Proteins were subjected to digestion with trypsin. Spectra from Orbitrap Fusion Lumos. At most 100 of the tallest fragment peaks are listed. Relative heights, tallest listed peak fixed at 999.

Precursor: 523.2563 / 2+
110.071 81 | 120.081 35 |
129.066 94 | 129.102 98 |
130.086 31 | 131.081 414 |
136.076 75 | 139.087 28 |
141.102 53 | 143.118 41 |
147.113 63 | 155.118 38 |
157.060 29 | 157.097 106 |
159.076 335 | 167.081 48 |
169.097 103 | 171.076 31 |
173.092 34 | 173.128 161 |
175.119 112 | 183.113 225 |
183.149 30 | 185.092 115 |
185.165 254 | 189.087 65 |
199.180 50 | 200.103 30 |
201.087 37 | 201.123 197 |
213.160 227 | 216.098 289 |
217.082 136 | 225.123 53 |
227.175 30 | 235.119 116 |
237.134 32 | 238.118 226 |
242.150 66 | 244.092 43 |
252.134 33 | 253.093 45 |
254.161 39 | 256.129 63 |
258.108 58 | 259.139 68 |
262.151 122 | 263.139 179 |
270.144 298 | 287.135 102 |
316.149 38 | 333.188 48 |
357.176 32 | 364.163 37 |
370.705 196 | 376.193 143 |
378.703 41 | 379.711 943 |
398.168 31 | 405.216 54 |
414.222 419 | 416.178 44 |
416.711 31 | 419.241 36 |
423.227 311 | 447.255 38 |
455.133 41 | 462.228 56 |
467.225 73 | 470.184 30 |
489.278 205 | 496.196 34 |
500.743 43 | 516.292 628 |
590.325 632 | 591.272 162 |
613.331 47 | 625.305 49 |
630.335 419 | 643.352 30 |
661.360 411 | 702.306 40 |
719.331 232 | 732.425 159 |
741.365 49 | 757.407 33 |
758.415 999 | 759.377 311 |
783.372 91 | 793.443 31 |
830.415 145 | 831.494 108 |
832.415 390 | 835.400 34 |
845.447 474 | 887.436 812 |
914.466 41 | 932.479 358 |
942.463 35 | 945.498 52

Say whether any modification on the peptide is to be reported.
Modifications to report: none.

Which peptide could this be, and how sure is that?
SAGAENPRPF
Confidence: 99%
Close rivals: n/a

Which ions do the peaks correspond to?
120.081 is imm F, 131.081 is a2, 159.076 is b2, 200.103 is internal AGA, 216.098 is b3, 258.108 is internal GAE, 259.139 is a4, 263.139 is y2, 287.135 is b4, 398.168 is b5-H2O, 416.178 is b5, 419.241 is y3, 516.292 is y4, 630.335 is y5, 741.365 is y6-H2O, 759.377 is y6, 783.372 is b8, 830.415 is y7, 887.436 is y8

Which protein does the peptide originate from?
Isoform 2 of Synaptopodin (SYNPO, Q8N3V7-2), residues 774 to 783.

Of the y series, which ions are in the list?
y2, y3, y4, y5, y6, y7 and y8.

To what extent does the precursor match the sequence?
Calculated m/z 523.2567 implies an error of -0.8 ppm.

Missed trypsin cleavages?
None.